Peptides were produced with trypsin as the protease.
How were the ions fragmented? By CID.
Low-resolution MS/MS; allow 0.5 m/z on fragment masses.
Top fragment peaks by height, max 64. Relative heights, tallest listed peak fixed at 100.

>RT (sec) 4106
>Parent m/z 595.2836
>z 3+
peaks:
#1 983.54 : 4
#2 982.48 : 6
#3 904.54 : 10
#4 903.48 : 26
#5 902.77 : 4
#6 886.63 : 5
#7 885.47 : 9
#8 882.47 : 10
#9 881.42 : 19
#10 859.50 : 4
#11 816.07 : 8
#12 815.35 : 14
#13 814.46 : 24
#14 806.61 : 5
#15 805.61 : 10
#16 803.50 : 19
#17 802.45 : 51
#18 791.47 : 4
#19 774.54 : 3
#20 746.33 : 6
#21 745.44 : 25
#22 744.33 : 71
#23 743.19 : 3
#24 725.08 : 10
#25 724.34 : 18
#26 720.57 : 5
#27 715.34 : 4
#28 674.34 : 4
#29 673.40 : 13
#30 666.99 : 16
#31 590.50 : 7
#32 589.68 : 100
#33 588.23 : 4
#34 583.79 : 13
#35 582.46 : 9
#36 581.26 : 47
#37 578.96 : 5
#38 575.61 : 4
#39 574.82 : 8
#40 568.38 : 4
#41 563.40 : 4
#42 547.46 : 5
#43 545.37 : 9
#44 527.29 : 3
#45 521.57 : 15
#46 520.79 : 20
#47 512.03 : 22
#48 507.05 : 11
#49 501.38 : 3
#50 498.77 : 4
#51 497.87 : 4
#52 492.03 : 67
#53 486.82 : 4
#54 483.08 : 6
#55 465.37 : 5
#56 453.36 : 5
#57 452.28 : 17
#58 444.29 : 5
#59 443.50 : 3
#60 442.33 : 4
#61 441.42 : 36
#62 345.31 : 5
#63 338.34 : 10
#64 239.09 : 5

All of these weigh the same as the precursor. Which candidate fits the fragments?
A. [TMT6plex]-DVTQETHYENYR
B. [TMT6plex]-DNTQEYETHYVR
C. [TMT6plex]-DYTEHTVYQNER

Choice A ([TMT6plex]-DVTQETHYENYR). Totals of matched b and y ions: 18 for A, 5 for B and 4 for C.

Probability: 99%
Peaks accounted for: y_2 338.34 | b_1 345.31 | y_6++ 441.42 | b_2 444.29 | y_3 452.28 | y_3 isotope 453.36 | y_7++ 492.03 | b_7-H2O++ 512.03 | b_7++ 520.79 | b_3-H2O 527.29 | b_3 545.37 | y_4 581.26 | parent-H2O+++ 589.68 | b_9++ 666.99 | b_4 673.40 | b_4 isotope 674.34 | y_11++ 720.57 | y_5 744.33 | y_5 isotope 745.44 | b_5 802.45 | b_5 isotope 803.50 | b_11++ 805.61 | y_6 881.42 | y_6 isotope 882.47 | b_6-H2O 885.47 | b_6-H2O isotope 886.63 | b_6 903.48 | b_6 isotope 904.54 | y_7 982.48 | y_7 isotope 983.54